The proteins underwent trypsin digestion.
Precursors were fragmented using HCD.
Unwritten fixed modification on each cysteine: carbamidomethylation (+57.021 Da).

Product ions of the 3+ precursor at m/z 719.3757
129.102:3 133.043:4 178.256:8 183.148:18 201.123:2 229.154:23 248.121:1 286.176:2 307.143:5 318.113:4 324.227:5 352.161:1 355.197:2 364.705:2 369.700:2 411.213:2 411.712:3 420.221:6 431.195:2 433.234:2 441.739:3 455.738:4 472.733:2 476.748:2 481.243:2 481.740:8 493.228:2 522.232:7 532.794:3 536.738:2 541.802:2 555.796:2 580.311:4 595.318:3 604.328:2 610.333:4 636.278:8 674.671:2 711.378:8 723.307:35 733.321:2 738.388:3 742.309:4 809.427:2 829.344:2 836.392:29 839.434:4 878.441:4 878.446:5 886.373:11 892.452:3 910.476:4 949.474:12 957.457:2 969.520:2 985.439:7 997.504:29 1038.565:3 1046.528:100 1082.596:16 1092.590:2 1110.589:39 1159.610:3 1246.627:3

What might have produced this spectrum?
TPDRLQQASLPLLSNTNCK
Reliability: 0.99

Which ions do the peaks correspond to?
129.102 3 y1-H2O
133.043 4 immonium C(cam)
178.256 8 unassigned
183.148 18 unassigned
201.123 2 internal SL
229.154 23 unassigned
248.121 1 unassigned
286.176 2 unassigned
307.143 5 y2
318.113 4 unassigned
324.227 5 internal LPL
352.161 1 unassigned
355.197 2 unassigned
364.705 2 unassigned
369.700 2 unassigned
411.213 2 b7-H2O++
411.712 3 b7-NH3++
420.221 6 b7++
431.195 2 unassigned
433.234 2 unassigned
441.739 3 unassigned
455.738 4 b8++
472.733 2 unassigned
476.748 2 unassigned
481.243 2 unassigned
481.740 8 unassigned
493.228 2 unassigned
522.232 7 y4
532.794 3 unassigned
536.738 2 unassigned
541.802 2 unassigned
555.796 2 b10++
580.311 4 y10++
595.318 3 b11-H2O++
604.328 2 b11++
610.333 4 internal PDRLQ
636.278 8 y5
674.671 2 unassigned
711.378 8 b6
723.307 35 y6
733.321 2 unassigned
738.388 3 internal PDRLQQ
742.309 4 unassigned
809.427 2 b15-NH3++
829.344 2 unassigned
836.392 29 y7
839.434 4 b7
878.441 4 unassigned
878.446 5 unassigned
886.373 11 unassigned
892.452 3 b8-H2O
910.476 4 b8
949.474 12 y8
957.457 2 unassigned
969.520 2 unassigned
985.439 7 unassigned
997.504 29 b9
1038.565 3 unassigned
1046.528 100 y9
1082.596 16 a10
1092.590 2 unassigned
1110.589 39 b10
1159.610 3 y10
1246.627 3 unassigned

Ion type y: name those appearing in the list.
y2, y4, y5, y6, y7, y8, y9 and y10.

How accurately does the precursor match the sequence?
Since the calculated m/z is 719.3758, the error works out to -0.1 ppm.

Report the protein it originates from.
Chymotrypsinogen A (P00766, Bos taurus), residues 151 to 169 (not unique: other genes encoding it, 1).